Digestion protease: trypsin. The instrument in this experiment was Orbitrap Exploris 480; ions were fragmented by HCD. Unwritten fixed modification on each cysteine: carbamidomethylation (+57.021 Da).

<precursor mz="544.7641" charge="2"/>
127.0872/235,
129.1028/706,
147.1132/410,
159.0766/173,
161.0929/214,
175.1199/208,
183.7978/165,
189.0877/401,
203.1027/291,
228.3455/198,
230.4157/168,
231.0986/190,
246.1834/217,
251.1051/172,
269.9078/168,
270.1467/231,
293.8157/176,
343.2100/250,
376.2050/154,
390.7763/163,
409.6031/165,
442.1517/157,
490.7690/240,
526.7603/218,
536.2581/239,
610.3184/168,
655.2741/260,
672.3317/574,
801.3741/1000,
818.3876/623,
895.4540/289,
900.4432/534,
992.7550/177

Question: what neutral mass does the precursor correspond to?
Using (m/z − 1.00728) × 2, the mass is 1087.514 Da.

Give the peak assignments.
ion	m/z
y1 +K	147.1132
y2 +V	246.1834
y6	672.3317
y7 +E	801.3741
y8 +V	900.4432
b2 +TS	189.0877
y1-H2O	129.1028
b3-H2O	270.1467
a2	161.0929

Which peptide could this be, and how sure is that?
TSVESSHDVK - almost certain

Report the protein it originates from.
Pleckstrin (Plek, Q9JHK5), residues 298 to 307.

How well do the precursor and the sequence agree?
The mass error is -0.8 ppm, as the calculated m/z is 544.7646.

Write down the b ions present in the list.
b2.